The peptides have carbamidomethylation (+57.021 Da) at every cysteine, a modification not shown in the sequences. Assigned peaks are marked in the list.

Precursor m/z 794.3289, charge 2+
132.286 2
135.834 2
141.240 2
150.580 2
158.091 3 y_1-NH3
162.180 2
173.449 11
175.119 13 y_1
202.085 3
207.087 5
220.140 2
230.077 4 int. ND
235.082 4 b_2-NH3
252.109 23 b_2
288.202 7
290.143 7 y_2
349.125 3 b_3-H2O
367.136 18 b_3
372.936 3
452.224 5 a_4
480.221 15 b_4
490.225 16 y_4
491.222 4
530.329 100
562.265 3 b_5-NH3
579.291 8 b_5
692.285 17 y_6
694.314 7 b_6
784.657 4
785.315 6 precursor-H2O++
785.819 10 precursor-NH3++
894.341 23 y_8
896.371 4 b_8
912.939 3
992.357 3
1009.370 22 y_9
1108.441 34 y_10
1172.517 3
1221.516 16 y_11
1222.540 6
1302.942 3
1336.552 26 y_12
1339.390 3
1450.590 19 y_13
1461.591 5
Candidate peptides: {"HNDIVDSDSDAEDR": 0.99}
Modified residues: none
Error: -0.8 ppm
Explained intensity: 63%
Bonds covered: 10 of 13
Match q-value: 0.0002
Measured neutral mass: 1586.643 Da

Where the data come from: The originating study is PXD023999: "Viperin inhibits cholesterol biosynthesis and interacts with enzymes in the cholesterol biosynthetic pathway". The sample comes from Homo sapiens. Sample details: strain: HEK293T; material: cells; genotype: 3x-FLAG empty vector; treatment: anti-FLAG pull-down; extract: anti-FLAG immunoprecipitation. Proteins were digested with trypsin. Peptides were fragmented with HCD and the spectra were recorded on Orbitrap Fusion.